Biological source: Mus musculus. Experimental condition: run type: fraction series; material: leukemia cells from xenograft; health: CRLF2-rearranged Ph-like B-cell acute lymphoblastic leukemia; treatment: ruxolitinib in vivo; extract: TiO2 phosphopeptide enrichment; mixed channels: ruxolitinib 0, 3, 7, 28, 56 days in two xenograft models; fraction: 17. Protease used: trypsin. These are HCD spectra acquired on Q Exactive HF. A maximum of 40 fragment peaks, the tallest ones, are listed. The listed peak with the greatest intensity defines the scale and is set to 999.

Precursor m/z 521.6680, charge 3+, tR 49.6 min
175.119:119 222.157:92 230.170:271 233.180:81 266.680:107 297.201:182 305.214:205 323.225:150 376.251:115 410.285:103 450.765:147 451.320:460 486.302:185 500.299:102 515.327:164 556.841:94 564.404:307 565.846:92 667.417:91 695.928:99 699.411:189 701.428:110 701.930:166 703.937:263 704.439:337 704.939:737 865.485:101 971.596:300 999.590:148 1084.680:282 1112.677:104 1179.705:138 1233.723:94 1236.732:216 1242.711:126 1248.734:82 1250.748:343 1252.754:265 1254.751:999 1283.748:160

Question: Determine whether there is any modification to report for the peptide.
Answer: Yes, it carries a TMTpro tag on the N-terminus and a TMTpro tag on K9.

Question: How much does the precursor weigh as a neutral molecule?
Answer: From (m/z − 1.00728) × 3 we get 1561.982 Da.

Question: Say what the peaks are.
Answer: 451.320 = y1 +K(tmtpro), 564.404 = y2 +I, 376.251 = b1 +(tmtpro)-A, 266.680 = b2(2+) +R, 450.765 = b6(2+), 999.590 = b7 +V, 500.299 = b7(2+), 1112.677 = b8 +I, 556.841 = b8(2+), 515.327 = b2-17, 699.411 = b4-17, 971.596 = a7, 1084.680 = a8, 305.214 = intact tag

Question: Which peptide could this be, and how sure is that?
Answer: (tmtpro)-ARPSPSVIK(tmtpro) (confident, 99%)

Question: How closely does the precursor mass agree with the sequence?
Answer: The mass error is +1.3 ppm, as the calculated m/z is 521.6673.

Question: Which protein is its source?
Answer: Heterochromatin protein 1-binding protein 3 (Hp1bp3, Q3TEA8), residues 510 to 518.